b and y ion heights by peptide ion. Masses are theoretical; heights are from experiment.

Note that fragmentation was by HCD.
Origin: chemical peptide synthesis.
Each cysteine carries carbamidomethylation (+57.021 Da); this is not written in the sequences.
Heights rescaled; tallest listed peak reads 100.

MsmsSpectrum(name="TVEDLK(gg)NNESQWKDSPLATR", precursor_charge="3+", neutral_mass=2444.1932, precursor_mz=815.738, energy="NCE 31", ions=[
    (175.119, 13, "y1"),
    (201.123, 66, "b2"),
    (276.167, 8, "y2"),
    (330.166, 12, "b3"),
    (347.204, 9, "y3"),
    (444.251, 11, "y8++"),
    (445.193, 23, "b4"),
    (537.291, 13, "y9++"),
    (557.341, 44, "y5"),
    (644.373, 75, "y6"),
    (644.836, 22, "y11++"),
    (709.357, 11, "y12++"),
    (759.400, 81, "y7"),
    (766.379, 32, "y13++"),
    (800.415, 8, "b6"),
    (823.400, 100, "y14++"),
    (887.495, 52, "y8"),
    (944.469, 80, "y15++"),
    (1001.011, 39, "y16++"),
    (1050.006, 17, "b17++"),
    (1058.525, 61, "y17++"),
    (1073.574, 37, "y9"),
    (1123.046, 89, "y18++"),
    (1172.580, 6, "y19++"),
    (1201.632, 14, "y10"),
    (1288.664, 23, "y11"),
    (1417.707, 9, "y12"),
    (1531.750, 10, "y13"),
    (1645.793, 14, "y14")
])

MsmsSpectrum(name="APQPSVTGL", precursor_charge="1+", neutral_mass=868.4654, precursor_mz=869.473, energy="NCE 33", ions=[
    (169.097, 9, "b2"),
    (189.123, 2, "y2"),
    (290.171, 13, "y3"),
    (297.156, 19, "b3"),
    (389.239, 6, "y4"),
    (394.208, 11, "b4"),
    (476.271, 2, "y5"),
    (481.241, 9, "b5"),
    (573.324, 100, "y6"),
    (580.309, 15, "b6"),
    (681.357, 6, "b7"),
    (701.383, 3, "y7"),
    (738.378, 2, "b8"),
    (798.436, 7, "y8")
])

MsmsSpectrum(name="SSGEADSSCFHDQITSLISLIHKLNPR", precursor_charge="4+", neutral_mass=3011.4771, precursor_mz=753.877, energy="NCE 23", ions=[
    (175.071, 33, "b2"),
    (361.135, 29, "b4"),
    (432.173, 14, "b5"),
    (547.199, 10, "b6"),
    (746.454, 14, "y13++"),
    (764.453, 5, "y6"),
    (764.748, 5, "y19+++"),
    (793.758, 19, "y20+++"),
    (822.769, 38, "y21+++"),
    (861.111, 76, "y22+++"),
    (884.790, 100, "y23+++"),
    (927.804, 14, "y24+++"),
    (946.812, 62, "y25+++")
])

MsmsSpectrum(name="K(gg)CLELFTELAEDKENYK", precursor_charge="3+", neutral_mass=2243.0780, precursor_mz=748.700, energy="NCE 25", ions=[
    (147.113, 26, "y1"),
    (403.176, 21, "b2"),
    (498.735, 19, "y8++"),
    (516.260, 12, "b3"),
    (555.277, 29, "y9++"),
    (670.322, 25, "y11++"),
    (681.357, 100, "y5"),
    (743.857, 13, "y12++"),
    (758.387, 25, "b5"),
    (796.384, 20, "y6"),
    (800.399, 22, "y13++"),
    (864.920, 40, "y14++"),
    (905.455, 22, "b6"),
    (910.940, 24, "b14++"),
    (921.462, 97, "y15++"),
    (925.426, 34, "y7"),
    (967.962, 25, "b15++"),
    (996.463, 59, "y8"),
    (1001.477, 31, "y16++"),
    (1006.503, 22, "b7"),
    (1109.547, 26, "y9"),
    (1135.545, 46, "b8")
])

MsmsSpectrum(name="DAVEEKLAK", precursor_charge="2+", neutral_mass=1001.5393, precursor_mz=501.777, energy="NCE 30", ions=[
    (147.113, 18, "y1"),
    (187.071, 60, "b2"),
    (218.150, 11, "y2"),
    (286.140, 17, "b3"),
    (331.234, 10, "y3"),
    (359.211, 3, "y6++"),
    (408.745, 61, "y7++"),
    (415.182, 3, "b4"),
    (444.263, 19, "y8++"),
    (459.329, 11, "y4"),
    (544.225, 4, "b5"),
    (588.372, 29, "y5"),
    (672.320, 2, "b6"),
    (717.414, 100, "y6"),
    (785.404, 6, "b7"),
    (816.483, 45, "y7"),
    (856.441, 7, "b8")
])

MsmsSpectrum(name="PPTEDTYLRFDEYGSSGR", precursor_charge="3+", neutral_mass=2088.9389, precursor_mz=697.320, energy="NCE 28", ions=[
    (668.314, 20, "b11++"),
    (755.332, 13, "y7"),
    (775.865, 27, "y13++"),
    (833.379, 20, "y14++"),
    (897.900, 27, "y15++"),
    (948.424, 53, "y16++"),
    (996.950, 100, "y17++")
])

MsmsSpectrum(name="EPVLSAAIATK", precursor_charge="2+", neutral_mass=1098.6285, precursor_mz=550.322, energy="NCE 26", ions=[
    (147.113, 3, "y1"),
    (227.103, 1, "b2"),
    (248.160, 6, "y2"),
    (319.198, 14, "y3"),
    (326.171, 1, "b3"),
    (387.740, 5, "y8++"),
    (432.282, 6, "y4"),
    (437.274, 3, "y9++"),
    (439.255, 1, "b4"),
    (485.800, 6, "y10++"),
    (503.319, 13, "y5"),
    (574.356, 37, "y6"),
    (661.388, 100, "y7"),
    (774.472, 39, "y8"),
    (873.540, 14, "y9")
])

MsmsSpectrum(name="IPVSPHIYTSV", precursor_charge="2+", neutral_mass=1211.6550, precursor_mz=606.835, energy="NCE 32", ions=[
    (118.086, 24, "y1"),
    (205.118, 71, "y2"),
    (211.144, 43, "b2"),
    (306.166, 21, "y3"),
    (310.213, 7, "b3"),
    (316.182, 57, "b6++"),
    (360.190, 3, "y6++"),
    (372.724, 17, "b7++"),
    (397.245, 7, "b4"),
    (454.255, 12, "b8++"),
    (469.229, 13, "y4"),
    (494.297, 1, "b5"),
    (504.779, 5, "b9++"),
    (548.295, 1, "b10++"),
    (550.293, 59, "y10++"),
    (582.313, 3, "y5"),
    (631.356, 100, "b6"),
    (719.372, 27, "y6"),
    (744.440, 21, "b7"),
    (816.425, 36, "y7"),
    (903.457, 46, "y8"),
    (907.504, 10, "b8"),
    (1002.525, 29, "y9"),
    (1008.551, 5, "b9"),
    (1095.583, 3, "b10"),
    (1099.578, 34, "y10")
])